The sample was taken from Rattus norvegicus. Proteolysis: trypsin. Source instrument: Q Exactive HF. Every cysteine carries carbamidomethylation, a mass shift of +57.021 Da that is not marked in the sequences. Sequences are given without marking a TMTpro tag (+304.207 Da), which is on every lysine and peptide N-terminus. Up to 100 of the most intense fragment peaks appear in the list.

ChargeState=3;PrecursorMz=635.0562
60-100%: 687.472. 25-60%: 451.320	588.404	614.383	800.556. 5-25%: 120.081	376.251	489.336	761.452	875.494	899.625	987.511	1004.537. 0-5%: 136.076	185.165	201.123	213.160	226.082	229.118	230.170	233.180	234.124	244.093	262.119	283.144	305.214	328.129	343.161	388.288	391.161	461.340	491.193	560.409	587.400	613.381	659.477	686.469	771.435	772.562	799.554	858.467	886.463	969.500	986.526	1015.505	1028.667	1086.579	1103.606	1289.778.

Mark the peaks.
* 687.472 = b4
* 588.404 = b3
* 800.556 = b5
* 614.383 = y2
* 451.320 = y1
* 489.336 = b2
* 761.452 = y3
* 899.625 = b6
* 120.081 = imm(F)
* 875.494 = y4
* 376.251 = b1
* 987.511 = y5-17
* 1004.537 = y5
* 136.076 = imm(Y)
* 234.124 = NF-28 internal
* 229.118 = VE internal
* 213.160 = LV internal
* 185.165 = LV-28 internal
* 858.467 = y4-17
* 226.082 = EN-18 internal
* 1028.667 = b7
* 1289.778 = b9
* 244.093 = EN internal
* 659.477 = a4
* 305.214 = intact tag
* 560.409 = a3
* 343.161 = VEN internal
* 201.123 = VE-28 internal
* 772.562 = a5
* 1086.579 = y6-17
* 986.526 = y5-18
* 262.119 = NF internal
* 1103.606 = y6
* 391.161 = ENF internal
* 461.340 = a2

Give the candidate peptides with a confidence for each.
ALVVLVENFYK (confidence 99%)